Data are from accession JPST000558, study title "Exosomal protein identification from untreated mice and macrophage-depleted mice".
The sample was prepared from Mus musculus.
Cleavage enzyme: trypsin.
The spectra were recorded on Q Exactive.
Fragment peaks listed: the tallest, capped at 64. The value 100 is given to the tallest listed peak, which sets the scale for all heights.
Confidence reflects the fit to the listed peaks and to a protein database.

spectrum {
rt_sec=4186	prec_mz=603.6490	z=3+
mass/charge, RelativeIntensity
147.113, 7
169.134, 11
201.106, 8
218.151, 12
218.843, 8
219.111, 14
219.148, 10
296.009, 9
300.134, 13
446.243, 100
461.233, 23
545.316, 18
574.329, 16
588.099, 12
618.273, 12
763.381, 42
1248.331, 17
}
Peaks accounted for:
- y1+, 147.113
- y2+, 218.151
- y4+, 446.243
- y5+, 545.316
- y7+, 763.381
- b2+, 219.111
- b4+, 461.233
- b5+, 574.329
Putative peptide: FALEIPVEFSMVPMAK [firm, 99%]
Modified residues: none
Theoretical neutral mass: 1807.9253 Da
Precursor error: -0.0 ppm
Matched intensity: 70%
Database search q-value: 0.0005
From protein: Murinoglobulin-1 (Mug1, P28665)
Species: Mus musculus